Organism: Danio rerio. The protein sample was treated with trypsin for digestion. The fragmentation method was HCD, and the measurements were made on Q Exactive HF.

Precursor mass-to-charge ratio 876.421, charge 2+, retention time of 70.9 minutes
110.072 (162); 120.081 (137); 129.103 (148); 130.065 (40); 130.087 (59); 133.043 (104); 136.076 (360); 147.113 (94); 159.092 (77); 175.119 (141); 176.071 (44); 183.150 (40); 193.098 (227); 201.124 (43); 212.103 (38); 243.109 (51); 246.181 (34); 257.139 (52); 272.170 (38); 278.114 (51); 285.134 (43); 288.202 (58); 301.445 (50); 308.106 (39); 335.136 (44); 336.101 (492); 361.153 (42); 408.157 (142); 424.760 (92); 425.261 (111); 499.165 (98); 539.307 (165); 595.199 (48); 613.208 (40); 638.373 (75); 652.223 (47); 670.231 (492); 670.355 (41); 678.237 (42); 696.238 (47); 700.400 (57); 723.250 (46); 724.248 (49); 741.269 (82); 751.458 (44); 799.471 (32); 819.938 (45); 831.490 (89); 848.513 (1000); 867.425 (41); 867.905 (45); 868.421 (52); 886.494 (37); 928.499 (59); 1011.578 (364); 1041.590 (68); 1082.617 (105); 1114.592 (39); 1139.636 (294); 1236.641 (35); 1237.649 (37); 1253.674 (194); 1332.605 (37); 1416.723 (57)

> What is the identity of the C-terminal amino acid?
The residue is arginine (R).

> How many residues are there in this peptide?
Peptide length = 14 residues.

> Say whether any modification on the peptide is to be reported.
Yes, the peptide has formylation on the N-terminus and carbamidomethylation on C2.

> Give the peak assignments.
y1 = 175.119, y2 = 288.202, y3 = 425.261, y4 = 539.307, y5 = 638.373, y6 = 751.458, y7 = 848.513, y7^2+ = 424.760, y8 = 1011.578, y9 = 1082.617, y10 = 1139.636, y11 = 1253.674, y12 = 1416.723, b1 = 176.071, b2 = 336.101, b3 = 499.165, b4 = 613.208, b5 = 670.231, b6 = 741.269, y7-17 = 831.490, y11-17 = 1236.641, b4-18 = 595.199, b5-18 = 652.223, b6-18 = 723.250, b6-17 = 724.248, a2 = 308.106, precursor-18^2+ = 867.425, precursor-17^2+ = 867.905, int NGA = 243.109, int YN = 278.114, int YNG = 335.136, imm. H = 110.072, imm. F = 120.081, imm. C(cam) = 133.043, imm. Y = 136.076, y11-17 M+1 = 1237.649

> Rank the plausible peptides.
  (+27.99)-FC(+57.02)YNGAYPLVNHLR, probability 0.85
  other, probability 0.15

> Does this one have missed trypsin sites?
None.

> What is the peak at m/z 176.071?
The ion b1 accounts for m/z 176.071: the first residue (F), charge 1+.

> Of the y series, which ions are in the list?
y1, y2, y3, y4, y5, y6, y7, y8, y9, y10, y11 and y12.